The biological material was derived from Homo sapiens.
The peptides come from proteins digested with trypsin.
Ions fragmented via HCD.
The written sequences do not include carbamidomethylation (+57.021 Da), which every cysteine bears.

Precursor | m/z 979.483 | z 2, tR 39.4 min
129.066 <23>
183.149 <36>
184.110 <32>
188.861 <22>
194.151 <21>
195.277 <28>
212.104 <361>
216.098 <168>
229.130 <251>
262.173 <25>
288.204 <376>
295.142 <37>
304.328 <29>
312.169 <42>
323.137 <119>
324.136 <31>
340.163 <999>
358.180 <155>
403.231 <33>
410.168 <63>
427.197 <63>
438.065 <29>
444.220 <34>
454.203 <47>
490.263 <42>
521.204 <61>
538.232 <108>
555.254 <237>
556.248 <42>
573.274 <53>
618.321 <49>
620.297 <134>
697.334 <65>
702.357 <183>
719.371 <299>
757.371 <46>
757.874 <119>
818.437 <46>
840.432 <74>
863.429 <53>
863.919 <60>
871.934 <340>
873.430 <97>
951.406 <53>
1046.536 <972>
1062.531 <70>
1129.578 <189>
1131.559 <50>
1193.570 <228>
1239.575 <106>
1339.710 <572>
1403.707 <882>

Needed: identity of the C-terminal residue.
Arginine [R].

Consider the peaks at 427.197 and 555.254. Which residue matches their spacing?
The two peaks differ by 128.057; this matches glutamine (Q), residue mass 128.059.

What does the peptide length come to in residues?
It has 17 residues.

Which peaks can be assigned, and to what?
- y2, 288.204
- y3, 403.231
- y4, 490.263
- y5, 618.321
- y6, 719.371
- y7, 818.437
- y9, 1046.536
- y10, 1193.570
- y12, 1403.707
- y12²⁺, 702.357
- y15²⁺, 871.934
- b2, 216.098
- b4, 427.197
- b5, 555.254
- y10-CH4SO, 1129.578
- y12-CH4SO, 1339.710
- y13-NH3²⁺, 757.874
- y15-NH3²⁺, 863.429
- b3-H2O, 295.142
- b4-NH3, 410.168
- b5-NH3, 538.232
- internal NP-CO, 184.110
- internal NP, 212.104
- internal PNQ, 340.163
- internal PIM[Oxidation], 358.180
- internal NPNQ, 454.203
- internal PNQPIM[Oxidation], 697.334

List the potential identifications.
* TNPNQPIM[Oxidation]PMVTQSDLR | 98%